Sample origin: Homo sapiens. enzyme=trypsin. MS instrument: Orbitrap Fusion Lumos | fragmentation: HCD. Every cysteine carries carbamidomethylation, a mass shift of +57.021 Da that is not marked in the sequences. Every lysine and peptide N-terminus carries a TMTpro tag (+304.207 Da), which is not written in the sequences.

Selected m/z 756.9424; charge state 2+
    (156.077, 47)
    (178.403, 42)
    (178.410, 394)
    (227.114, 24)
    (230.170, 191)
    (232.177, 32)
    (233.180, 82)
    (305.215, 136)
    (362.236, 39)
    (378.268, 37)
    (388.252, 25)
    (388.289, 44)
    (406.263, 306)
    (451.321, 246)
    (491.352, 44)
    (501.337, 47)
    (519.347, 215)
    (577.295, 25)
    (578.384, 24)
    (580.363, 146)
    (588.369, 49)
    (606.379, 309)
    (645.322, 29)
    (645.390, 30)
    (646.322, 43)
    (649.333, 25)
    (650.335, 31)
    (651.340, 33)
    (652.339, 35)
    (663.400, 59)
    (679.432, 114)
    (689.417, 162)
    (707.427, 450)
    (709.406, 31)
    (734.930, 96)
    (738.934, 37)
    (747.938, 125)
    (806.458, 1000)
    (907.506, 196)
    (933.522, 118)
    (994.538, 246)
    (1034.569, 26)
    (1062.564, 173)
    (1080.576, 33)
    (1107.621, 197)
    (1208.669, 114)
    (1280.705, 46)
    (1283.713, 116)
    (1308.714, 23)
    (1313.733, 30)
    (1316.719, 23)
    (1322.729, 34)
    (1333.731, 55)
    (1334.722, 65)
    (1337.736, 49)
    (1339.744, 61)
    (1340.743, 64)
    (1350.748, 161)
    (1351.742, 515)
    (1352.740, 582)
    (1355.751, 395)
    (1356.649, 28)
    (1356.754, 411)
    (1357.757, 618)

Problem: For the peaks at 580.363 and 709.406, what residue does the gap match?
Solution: Difference 129.043, in line with glutamate (E) (residue mass 129.043).

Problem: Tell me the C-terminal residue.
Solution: Lysine, K.

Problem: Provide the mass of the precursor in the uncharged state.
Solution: 1511.870 Da, found by subtracting 1.00728 from the m/z and multiplying the difference by 2.

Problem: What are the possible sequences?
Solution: TLSTPEEK
Assignment confidence: almost certain

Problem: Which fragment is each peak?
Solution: cleaved tag at 305.22, a1+ at 378.27, b1+ at 406.26, y1+ at 451.32, a2+ at 491.35, b2-H2O+ at 501.34, b2+ at 519.35, a3+ at 578.38, y2+ at 580.36, b3-H2O+ at 588.37, b3+ at 606.38, a4+ at 679.43, b4-H2O+ at 689.42, b4+ at 707.43, y3+ at 709.41, p-H2O++ at 747.94, y4+ at 806.46, y5+ at 907.51, b6+ at 933.52, y6+ at 994.54, a7+ at 1034.57, b7+ at 1062.56, y7+ at 1107.62

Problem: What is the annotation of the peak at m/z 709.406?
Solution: The signal at m/z 709.406 corresponds to y3+, namely the last 3 residues (EEK), charge 1+.

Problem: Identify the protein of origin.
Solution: Putative gamma-taxilin 2 (TXLNGY, Q9BZA5), residues 107 to 114 (not unique: other genes encoding it, 2).

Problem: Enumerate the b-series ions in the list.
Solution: b1, b2, b3, b4, b6 and b7.

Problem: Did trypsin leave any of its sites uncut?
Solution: No site was missed.